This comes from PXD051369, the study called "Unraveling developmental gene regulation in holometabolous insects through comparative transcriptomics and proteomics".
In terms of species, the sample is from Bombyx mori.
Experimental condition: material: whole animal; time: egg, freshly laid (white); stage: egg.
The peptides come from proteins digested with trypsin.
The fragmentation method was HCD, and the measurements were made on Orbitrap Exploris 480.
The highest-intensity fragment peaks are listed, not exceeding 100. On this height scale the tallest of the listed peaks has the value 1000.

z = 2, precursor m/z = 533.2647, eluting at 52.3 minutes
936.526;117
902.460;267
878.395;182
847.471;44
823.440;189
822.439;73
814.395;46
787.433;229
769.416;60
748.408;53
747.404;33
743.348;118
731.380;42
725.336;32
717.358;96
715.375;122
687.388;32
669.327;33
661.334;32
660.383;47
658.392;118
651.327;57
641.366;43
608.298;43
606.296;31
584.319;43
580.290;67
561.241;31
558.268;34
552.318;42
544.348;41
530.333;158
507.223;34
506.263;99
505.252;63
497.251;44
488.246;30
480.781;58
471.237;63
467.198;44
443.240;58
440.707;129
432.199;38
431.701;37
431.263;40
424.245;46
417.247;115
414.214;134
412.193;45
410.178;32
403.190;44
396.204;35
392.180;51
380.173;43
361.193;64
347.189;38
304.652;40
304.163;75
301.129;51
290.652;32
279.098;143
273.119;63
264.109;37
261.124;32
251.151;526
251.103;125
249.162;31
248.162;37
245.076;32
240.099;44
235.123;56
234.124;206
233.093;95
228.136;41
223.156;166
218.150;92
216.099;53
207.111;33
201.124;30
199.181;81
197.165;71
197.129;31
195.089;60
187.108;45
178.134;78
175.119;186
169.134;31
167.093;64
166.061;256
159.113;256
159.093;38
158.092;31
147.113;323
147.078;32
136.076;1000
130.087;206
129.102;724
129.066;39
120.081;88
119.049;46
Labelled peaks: Imm-Y 136.076, y1-NH3 158.092, y1 175.119, a2 251.103, b2 279.098, y2 304.163, y3 417.247, y4 530.333, y5-NH3 641.366, y5 658.392, y6-H2O 769.416, y6 787.433, y7 902.460
Candidates, best first:
* YDEQLIER (99%)
Calculated monoisotopic mass: 1064.5138 Da; Error: +0.9 ppm; Cleavages seen: 7 of 7; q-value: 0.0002; From protein: Sorting nexin (101740506, A0A8R2G958); Order not fixed by the main ion series: none
Likely also present: KLYDINVAK [z=2] - y1 147.113, y2 218.150, y4 431.263, y5 544.348, b6 747.404, y7 822.439